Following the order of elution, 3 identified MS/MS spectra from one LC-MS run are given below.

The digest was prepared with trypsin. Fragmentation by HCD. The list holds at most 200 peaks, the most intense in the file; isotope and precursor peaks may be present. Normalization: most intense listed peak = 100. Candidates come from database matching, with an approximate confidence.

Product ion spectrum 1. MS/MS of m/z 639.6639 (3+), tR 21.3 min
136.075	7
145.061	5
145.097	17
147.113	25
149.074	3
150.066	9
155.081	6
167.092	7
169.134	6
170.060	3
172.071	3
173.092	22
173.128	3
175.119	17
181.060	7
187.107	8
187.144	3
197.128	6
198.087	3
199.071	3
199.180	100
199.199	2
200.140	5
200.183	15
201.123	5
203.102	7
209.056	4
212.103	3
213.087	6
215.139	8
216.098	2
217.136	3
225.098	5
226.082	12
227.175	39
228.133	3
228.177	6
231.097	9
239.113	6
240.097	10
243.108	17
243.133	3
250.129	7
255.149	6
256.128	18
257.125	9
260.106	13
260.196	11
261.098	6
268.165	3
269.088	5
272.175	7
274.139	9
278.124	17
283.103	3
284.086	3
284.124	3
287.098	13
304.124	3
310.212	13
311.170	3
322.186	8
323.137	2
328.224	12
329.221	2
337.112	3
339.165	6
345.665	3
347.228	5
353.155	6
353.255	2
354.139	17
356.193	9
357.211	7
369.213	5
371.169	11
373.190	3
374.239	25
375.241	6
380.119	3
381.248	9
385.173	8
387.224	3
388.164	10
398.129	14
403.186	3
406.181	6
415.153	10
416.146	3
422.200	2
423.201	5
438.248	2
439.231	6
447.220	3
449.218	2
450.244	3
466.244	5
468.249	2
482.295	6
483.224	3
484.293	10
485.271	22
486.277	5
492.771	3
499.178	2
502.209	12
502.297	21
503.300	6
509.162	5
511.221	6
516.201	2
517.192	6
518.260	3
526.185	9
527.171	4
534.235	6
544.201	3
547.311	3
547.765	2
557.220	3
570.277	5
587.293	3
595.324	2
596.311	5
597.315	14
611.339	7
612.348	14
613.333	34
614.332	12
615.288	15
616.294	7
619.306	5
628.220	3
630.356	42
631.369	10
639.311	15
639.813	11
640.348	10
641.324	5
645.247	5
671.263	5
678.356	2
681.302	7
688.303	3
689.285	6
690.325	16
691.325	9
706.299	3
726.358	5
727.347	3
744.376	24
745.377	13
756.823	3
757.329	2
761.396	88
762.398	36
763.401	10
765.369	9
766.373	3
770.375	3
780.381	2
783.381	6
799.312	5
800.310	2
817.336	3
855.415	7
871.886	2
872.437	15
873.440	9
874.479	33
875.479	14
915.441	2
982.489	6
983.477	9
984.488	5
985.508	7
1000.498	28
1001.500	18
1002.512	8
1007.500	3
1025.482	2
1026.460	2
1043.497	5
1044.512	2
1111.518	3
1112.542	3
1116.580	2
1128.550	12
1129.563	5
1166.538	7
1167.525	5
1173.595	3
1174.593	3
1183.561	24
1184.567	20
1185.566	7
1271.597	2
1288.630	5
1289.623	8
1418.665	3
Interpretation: LITATEN(deam)GNQLMQQNIK
Est. probability: 0.95
Fragment assignments:
- internal TA-CO, 145.097
- y1, 147.113
- internal TA-H2O, 155.081
- internal GN, 172.071
- internal TA, 173.092
- internal IT-CO, 187.144
- internal IT-H2O, 197.128
- a2, 199.180
- internal NI-CO, 200.140
- a2 iso1, 200.183
- internal TE-CO, 203.102
- internal TE-H2O, 213.087
- internal IT, 215.139
- b2, 227.175
- internal NI, 228.133
- b2 iso1, 228.177
- internal TE, 231.097
- internal NQ, 243.108
- internal TAT-H2O, 256.128
- internal QQ, 257.125
- internal MQ, 260.106
- y2, 260.196
- internal TAT, 274.139
- internal N(deam)GN, 287.098
- b3-H2O, 310.212
- b3, 328.224
- internal NQL, 356.193
- y3-NH3, 357.211
- internal QQN, 371.169
- internal QLM, 373.190
- y3, 374.239
- y3 iso1, 375.241
- b4-H2O, 381.248
- internal ITAT, 387.224
- internal MQQ, 388.164
- internal N(deam)GNQ, 415.153
- b5-H2O, 482.295
- y4-NH3, 485.271
- y4-NH3 iso1, 486.277
- internal MQQN, 502.209
- y4, 502.297
- y4 iso1, 503.300
- b6-H2O, 611.339
- y5-NH3, 613.333
- y5-NH3 iso1, 614.332
- y5, 630.356
- b7-NH3, 727.347
- b7, 744.376
- b7 iso1, 745.377
- y6, 761.396
- y6 iso1, 762.398
- y6 iso2, 763.401
- b8-H2O, 783.381
- y7, 874.479
- y7 iso1, 875.479
- b9, 915.441
- y8-NH3, 985.508
- b10-H2O, 1025.482
- b10, 1043.497
- y9, 1116.580
- y10, 1173.595
- y10 iso1, 1174.593
- y11-NH3, 1271.597
- y11, 1288.630
- y11 iso1, 1289.623

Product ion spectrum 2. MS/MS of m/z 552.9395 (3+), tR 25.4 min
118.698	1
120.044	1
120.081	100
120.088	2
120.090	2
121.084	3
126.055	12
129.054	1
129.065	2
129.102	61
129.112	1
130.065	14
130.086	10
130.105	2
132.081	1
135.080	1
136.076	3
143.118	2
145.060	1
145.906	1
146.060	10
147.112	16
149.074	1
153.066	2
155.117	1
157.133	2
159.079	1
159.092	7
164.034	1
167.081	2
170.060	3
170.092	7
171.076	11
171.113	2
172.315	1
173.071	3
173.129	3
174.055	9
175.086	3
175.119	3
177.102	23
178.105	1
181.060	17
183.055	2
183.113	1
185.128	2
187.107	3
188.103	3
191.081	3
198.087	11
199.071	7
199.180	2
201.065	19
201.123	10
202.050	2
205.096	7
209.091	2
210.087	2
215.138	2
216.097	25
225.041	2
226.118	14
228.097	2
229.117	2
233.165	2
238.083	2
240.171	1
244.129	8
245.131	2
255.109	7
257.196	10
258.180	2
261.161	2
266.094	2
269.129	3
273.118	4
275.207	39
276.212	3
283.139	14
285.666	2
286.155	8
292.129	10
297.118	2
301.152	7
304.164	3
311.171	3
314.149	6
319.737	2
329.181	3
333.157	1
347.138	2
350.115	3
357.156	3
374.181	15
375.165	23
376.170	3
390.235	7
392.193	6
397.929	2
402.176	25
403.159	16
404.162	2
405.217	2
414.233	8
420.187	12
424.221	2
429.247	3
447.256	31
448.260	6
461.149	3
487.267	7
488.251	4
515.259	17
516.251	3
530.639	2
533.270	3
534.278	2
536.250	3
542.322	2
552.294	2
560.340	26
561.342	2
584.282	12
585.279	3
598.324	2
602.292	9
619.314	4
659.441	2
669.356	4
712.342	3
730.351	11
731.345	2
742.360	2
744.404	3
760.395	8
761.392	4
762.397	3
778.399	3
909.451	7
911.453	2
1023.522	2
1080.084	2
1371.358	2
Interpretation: QSGFLSQMW(diox)IGDKK
Est. probability: 0.85
Fragment assignments:
- F immonium, 120.081
- F immonium iso1, 121.084
- y1-H2O, 129.102
- y1-NH3, 130.086
- internal IG-CO, 143.118
- internal SG, 145.060
- y1, 147.112
- W immonium, 159.092
- internal IG, 171.113
- internal LS-CO, 173.129
- internal GF-CO, 177.102
- internal GF-CO iso1, 178.105
- internal LS-H2O, 183.113
- y3-NH3++, 187.107
- a2, 188.103
- b2-H2O, 198.087
- b2-NH3, 199.071
- internal LS, 201.123
- internal GF, 205.096
- b2, 216.097
- internal FL-CO, 233.165
- internal DK, 244.129
- internal DK iso1, 245.131
- b3-H2O, 255.109
- y2-H2O, 257.196
- y2-NH3, 258.180
- internal FL, 261.161
- b3, 273.118
- y2, 275.207
- y2 iso1, 276.212
- internal SGF, 292.129
- internal GDK, 301.152
- internal LSQ-H2O, 311.171
- internal LSQ, 329.181
- internal SQM, 347.138
- internal MW(diox), 350.115
- y3, 390.235
- a4, 392.193
- b4-H2O, 402.176
- b4-NH3, 403.159
- b4-NH3 iso1, 404.162
- internal IGDK, 414.233
- b4, 420.187
- y4-H2O, 429.247
- y4, 447.256
- y4 iso1, 448.260
- b5-H2O, 515.259
- b5, 533.270
- b5 iso1, 534.278
- y5, 560.340
- y5 iso1, 561.342
- b6-H2O, 602.292
- y10++, 619.314
- b7-H2O, 730.351
- y6-H2O, 760.395
- y6-H2O iso1, 761.392
- y6-H2O iso2, 762.397
- y7, 909.451

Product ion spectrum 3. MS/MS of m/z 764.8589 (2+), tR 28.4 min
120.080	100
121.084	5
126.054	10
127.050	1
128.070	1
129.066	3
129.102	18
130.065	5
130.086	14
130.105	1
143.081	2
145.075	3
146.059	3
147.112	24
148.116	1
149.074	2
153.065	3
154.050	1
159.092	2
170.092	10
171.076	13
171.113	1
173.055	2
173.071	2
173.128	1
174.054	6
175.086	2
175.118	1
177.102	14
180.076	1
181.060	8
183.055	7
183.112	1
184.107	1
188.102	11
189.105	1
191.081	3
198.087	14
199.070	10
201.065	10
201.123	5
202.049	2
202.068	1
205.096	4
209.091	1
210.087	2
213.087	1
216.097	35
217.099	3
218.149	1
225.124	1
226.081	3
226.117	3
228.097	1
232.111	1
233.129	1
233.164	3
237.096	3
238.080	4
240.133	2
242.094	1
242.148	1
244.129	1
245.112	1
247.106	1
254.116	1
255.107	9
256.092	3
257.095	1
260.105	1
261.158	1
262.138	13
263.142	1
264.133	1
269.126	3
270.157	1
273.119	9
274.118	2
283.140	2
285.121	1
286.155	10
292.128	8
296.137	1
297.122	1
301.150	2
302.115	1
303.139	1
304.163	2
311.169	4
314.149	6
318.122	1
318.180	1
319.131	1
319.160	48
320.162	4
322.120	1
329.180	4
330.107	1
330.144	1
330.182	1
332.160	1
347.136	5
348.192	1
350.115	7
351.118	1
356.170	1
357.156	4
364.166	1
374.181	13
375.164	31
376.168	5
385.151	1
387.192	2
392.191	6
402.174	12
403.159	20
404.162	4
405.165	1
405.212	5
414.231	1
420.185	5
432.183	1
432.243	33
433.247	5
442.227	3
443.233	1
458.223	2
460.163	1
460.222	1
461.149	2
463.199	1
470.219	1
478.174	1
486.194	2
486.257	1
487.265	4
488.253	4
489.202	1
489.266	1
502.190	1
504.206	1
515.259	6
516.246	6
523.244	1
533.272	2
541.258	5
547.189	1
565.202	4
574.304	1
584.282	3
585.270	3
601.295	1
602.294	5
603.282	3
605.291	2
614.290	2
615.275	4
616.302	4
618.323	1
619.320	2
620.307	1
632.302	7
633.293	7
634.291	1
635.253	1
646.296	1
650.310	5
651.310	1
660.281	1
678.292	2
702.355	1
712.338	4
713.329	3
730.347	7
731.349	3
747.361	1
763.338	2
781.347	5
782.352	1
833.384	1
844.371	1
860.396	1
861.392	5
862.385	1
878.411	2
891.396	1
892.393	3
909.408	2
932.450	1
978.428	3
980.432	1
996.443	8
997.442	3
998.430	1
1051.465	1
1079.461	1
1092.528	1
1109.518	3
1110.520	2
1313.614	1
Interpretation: QSGFLSQMW(diox)IGDK
Est. probability: 0.90
Fragment assignments:
- F immonium, 120.080
- F immonium iso1, 121.084
- y1-H2O, 129.102
- y1-NH3, 130.086
- y1-H2O iso1, 130.105
- y1, 147.112
- y1 iso1, 148.116
- W immonium, 159.092
- internal IG, 171.113
- internal GD, 173.055
- internal LS-CO, 173.128
- internal GF-CO, 177.102
- internal LS-H2O, 183.112
- a2, 188.102
- a2 iso1, 189.105
- b2-H2O, 198.087
- b2-NH3, 199.070
- internal LS, 201.123
- internal GF, 205.096
- b2, 216.097
- b2 iso1, 217.099
- internal QM-CO, 232.111
- internal FL-CO, 233.164
- y2-H2O, 244.129
- y2-NH3, 245.112
- b3-H2O, 255.107
- b3-NH3, 256.092
- b3-NH3 iso1, 257.095
- internal QM, 260.105
- internal FL, 261.158
- y2, 262.138
- y2 iso1, 263.142
- b3, 273.119
- internal SGF-H2O, 274.118
- internal SGF, 292.128
- y3-H2O, 301.150
- internal W(diox)I-CO, 304.163
- internal LSQ-H2O, 311.169
- internal GFL, 318.180
- y3, 319.160
- y3 iso1, 320.162
- internal MW(diox)-CO, 322.120
- internal LSQ, 329.180
- internal FLS-H2O, 330.182
- internal W(diox)I, 332.160
- internal SQM, 347.136
- internal FLS, 348.192
- internal MW(diox), 350.115
- internal MW(diox) iso1, 351.118
- a4, 392.191
- b4-H2O, 402.174
- b4-NH3, 403.159
- b4-NH3 iso1, 404.162
- b4-NH3 iso2, 405.165
- internal SGFL, 405.212
- y4-H2O, 414.231
- b4, 420.185
- y4, 432.243
- y4 iso1, 433.247
- internal LSQM, 460.222
- internal MW(diox)I, 463.199
- internal QMW(diox), 478.174
- internal W(diox)IGD, 504.206
- b5-H2O, 515.259
- b5-NH3, 516.246
- b5, 533.272
- internal SQMW(diox), 565.202
- b6-H2O, 602.294
- b6, 620.307
- y5-H2O, 632.302
- y5, 650.310
- y5 iso1, 651.310
- b7-H2O, 730.347
- b7-H2O iso1, 731.349
- y6, 781.347
- y6 iso1, 782.352
- b8-H2O, 861.392
- y7-H2O, 891.396
- y7, 909.408
- y8-H2O, 978.428
- y8, 996.443
- y8 iso1, 997.442
- b9-H2O, 1079.461
- y9, 1109.518
- y9 iso1, 1110.520
- y11, 1313.614